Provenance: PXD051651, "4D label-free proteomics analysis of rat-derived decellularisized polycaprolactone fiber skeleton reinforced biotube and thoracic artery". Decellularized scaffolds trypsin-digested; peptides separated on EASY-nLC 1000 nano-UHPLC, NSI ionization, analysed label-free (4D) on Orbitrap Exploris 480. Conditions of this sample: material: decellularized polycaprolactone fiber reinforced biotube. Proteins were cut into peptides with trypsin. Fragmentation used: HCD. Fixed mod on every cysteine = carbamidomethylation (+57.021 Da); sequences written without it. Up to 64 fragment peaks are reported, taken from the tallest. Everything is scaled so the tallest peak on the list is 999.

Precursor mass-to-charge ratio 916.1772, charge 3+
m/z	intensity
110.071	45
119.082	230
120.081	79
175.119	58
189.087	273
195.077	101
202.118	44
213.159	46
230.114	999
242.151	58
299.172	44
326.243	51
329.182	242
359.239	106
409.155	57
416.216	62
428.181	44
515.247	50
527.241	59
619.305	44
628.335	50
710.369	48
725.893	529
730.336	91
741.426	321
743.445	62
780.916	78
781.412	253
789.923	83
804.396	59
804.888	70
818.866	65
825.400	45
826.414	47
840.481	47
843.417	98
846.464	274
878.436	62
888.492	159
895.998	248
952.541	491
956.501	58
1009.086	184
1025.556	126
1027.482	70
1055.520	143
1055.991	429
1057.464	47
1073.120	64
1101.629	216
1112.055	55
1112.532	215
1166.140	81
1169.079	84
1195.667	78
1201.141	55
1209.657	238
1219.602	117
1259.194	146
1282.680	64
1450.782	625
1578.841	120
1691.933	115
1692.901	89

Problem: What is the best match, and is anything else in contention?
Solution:
#1 TQVSEGQILVLQPASGLHFPAVDALR - 90%

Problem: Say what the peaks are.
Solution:
| m/z | ion |
|---|---|
| 175.12 | y(1) |
| 359.24 | y(3) |
| 741.43 | y(7) |
| 888.49 | y(8) |
| 1025.56 | y(9) |
| 1195.67 | y(11) |
| 1282.68 | y(12) |
| 1450.78 | y(14) |
| 725.89 | y(14)^2+ |
| 1578.84 | y(15) |
| 789.92 | y(15)^2+ |
| 1691.93 | y(16) |
| 846.46 | y(16)^2+ |
| 896.00 | y(17)^2+ |
| 952.54 | y(18)^2+ |
| 1009.09 | y(19)^2+ |
| 1073.12 | y(20)^2+ |
| 1101.63 | y(21)^2+ |
| 1166.14 | y(22)^2+ |
| 1209.66 | y(23)^2+ |
| 1259.19 | y(24)^2+ |
| 230.11 | b(2) |
| 329.18 | b(3) |
| 416.22 | b(4) |
| 730.34 | b(7) |
| 843.42 | b(8) |
| 956.50 | b(9) |
| 780.92 | y(15)-H2O^2+ |
| 781.41 | y(15)-NH3^2+ |
| 1201.14 | y(23)-NH3^2+ |
| 527.24 | b(5)-H2O |
| 202.12 | a(2) |
| 213.16 | internal LV |
| 242.15 | internal QI |
| 299.17 | internal GQI |
| 326.24 | internal ILV |
| 110.07 | Imm-H |
| 120.08 | Imm-F |

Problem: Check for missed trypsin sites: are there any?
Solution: The peptide contains none.